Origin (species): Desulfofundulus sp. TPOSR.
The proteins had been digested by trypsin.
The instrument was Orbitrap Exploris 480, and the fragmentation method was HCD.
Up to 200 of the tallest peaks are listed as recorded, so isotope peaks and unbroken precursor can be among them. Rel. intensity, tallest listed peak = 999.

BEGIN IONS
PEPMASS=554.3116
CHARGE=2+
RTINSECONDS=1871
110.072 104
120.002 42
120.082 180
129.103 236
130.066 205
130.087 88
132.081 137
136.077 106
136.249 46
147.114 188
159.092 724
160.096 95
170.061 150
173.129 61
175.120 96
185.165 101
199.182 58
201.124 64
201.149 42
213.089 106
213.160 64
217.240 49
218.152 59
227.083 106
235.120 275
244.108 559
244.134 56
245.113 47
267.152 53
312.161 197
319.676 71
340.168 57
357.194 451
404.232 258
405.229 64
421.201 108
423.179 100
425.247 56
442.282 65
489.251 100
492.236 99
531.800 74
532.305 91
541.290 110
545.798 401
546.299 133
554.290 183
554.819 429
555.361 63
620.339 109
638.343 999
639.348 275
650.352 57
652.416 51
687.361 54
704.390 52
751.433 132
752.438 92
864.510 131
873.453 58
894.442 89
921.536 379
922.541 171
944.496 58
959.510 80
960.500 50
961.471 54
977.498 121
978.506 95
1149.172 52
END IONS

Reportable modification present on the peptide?
Modifications to report: none.

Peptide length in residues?
9 residues.

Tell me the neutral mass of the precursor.
First m/z − 1.00728, then × 2: 1106.609 Da.

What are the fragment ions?
m/z 147.114: y1
m/z 218.152: y2
m/z 404.232: y3
m/z 541.290: y4
m/z 638.343: y5
m/z 319.676: y5²⁺
m/z 751.433: y6
m/z 864.510: y7
m/z 921.536: y8
m/z 244.108: b2
m/z 357.194: b3
m/z 704.390: b6
m/z 129.103: y1-H2O
m/z 130.087: y1-NH3
m/z 201.124: y2-NH3
m/z 545.798: precursor-NH3²⁺
m/z 235.120: PH internal
m/z 421.201: PHW internal
m/z 492.236: PHWA internal
m/z 110.072: imm. H
m/z 159.092: imm. W
m/z 160.096: imm. W+i
m/z 245.113: b2+i
m/z 546.299: precursor-NH3²⁺+i
m/z 639.348: y5+i
m/z 752.438: y6+i
m/z 922.541: y8+i

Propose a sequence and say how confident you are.
WGLIPHWAK (0.99)

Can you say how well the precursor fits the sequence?
Computed m/z 554.3085, giving +5.5 ppm error.

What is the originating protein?
Abasic site processing protein (SAMN02745219_03036, A0A1M6L3H2, Desulfofundulus thermosubterraneus), residues 58 to 66; the same sequence is also encoded elsewhere (other genes: 1).

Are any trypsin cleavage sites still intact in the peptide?
It has none.